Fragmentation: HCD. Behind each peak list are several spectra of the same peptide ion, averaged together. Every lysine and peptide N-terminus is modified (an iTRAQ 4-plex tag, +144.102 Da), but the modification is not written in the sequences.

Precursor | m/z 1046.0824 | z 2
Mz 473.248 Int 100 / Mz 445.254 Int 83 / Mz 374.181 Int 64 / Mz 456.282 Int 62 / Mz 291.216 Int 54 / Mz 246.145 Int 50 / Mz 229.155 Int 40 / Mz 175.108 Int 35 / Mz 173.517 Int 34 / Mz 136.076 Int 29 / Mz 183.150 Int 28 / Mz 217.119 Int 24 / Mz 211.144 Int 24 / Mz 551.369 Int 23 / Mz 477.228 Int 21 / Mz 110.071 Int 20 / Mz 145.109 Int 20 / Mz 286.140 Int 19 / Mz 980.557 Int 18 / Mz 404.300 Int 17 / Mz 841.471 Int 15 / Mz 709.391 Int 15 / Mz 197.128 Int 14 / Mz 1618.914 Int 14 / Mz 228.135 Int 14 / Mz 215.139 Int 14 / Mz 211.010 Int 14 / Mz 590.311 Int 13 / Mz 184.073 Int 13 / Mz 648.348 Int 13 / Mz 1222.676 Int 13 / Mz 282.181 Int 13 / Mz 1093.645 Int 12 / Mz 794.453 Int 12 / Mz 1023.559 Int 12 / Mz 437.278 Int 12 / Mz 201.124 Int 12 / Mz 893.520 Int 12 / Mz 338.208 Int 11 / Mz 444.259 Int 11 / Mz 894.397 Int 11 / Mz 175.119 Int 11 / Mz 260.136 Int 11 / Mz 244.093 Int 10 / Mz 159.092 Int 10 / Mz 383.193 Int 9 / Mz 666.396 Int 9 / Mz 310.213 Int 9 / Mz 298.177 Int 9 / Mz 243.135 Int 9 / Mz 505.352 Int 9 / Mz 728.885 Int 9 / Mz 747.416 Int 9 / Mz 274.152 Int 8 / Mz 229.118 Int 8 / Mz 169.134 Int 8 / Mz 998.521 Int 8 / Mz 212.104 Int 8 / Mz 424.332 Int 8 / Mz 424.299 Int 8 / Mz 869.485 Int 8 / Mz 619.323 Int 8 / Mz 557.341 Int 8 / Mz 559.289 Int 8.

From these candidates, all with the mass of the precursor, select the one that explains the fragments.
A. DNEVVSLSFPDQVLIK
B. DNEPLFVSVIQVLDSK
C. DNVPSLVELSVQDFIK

C: DNVPSLVELSVQDFIK.

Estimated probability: 99%
Peak labels:
ion	m/z
whole tag	145.109
b1	260.136
y1	291.216
internal PSL	298.177
b2	374.181
y2	404.300
a3	445.254
b3	473.248
y3	551.369
y4	666.396
y5	794.453
b7	869.485
y6	893.520
y7	980.557
b8	998.521
y8	1093.645
y9	1222.676
y13	1618.914